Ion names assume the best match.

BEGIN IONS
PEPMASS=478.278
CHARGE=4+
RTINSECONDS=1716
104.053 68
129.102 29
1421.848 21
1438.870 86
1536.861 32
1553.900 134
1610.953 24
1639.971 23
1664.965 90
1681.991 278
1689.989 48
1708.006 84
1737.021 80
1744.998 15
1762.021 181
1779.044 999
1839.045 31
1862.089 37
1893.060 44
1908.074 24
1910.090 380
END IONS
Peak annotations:
104.05,imm M
1421.85,y12-17
1438.87,y12
1536.86,y13-17
1553.90,y13
1681.99,y14
1762.02,y15-17
1779.04,y15
1910.09,precursor
Leading candidate: MPKDIQLARRIRGERA (prob. 0.90)
Mods: none | Molecular formula: C80H144N30O22S | Matched intensity: 80% | Observed mass: 1909.083 Da | Order not fixed by the main ion series: I5-A16

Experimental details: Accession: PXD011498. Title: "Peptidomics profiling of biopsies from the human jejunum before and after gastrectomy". The sample analysed here came from Homo sapiens. Sample conditions: material: jejunum biopsy tissue; extract: peptides, guanidine HCl homogenate, acetonitrile precipitation, HLB solid phase extraction, reduced and alkylated. No protease digestion was performed before the peptides were measured. The experiment used Q Exactive as its mass spectrometer.